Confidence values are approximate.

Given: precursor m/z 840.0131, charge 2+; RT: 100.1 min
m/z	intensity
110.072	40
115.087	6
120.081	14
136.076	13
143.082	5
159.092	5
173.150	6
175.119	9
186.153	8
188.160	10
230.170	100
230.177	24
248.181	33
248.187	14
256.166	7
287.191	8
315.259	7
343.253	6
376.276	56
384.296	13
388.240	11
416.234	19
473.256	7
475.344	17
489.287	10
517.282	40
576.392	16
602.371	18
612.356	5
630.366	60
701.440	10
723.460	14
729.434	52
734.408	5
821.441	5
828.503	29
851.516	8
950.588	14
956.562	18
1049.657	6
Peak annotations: 376.276 (y1 +K(+229.16)); 475.344 (y2 +V); 576.392 (y3 +T); 723.460 (y4 +F); 851.516 (y5 +Q); 950.588 (y6 +V); 1049.657 (y7 +V); 287.191 (b1 +(+229.16)-G); 416.234 (b2 +Q(+0.98)); 517.282 (b3 +T); 630.366 (b4 +L); 729.434 (b5 +V); 828.503 (b6 +V); 956.562 (b7 +Q); 612.356 (b4-H2O); 388.240 (a2); 489.287 (a3); 602.371 (a4); 701.440 (a5); 120.081 (imm. F); 230.170 (whole tag)
Peptide: (+229.16)-GQ(+0.98)TLVVQFTVK(+229.16), probability 99%
Intensity explained: 70% | Bond coverage: 10 of 10 | From protein: Calreticulin (CALR, P27797) | Taxon: Homo sapiens | Order not shown by the fragments: none

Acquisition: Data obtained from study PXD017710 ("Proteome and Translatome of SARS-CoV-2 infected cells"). The biological material was derived from Homo sapiens. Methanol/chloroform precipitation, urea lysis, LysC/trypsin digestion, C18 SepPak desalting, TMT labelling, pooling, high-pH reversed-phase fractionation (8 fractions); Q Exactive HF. Sample conditions: run type: fraction series; material: cells; fraction: 6. Protein cleavage by trypsin. Instrument: Q Exactive HF (fragmentation by HCD).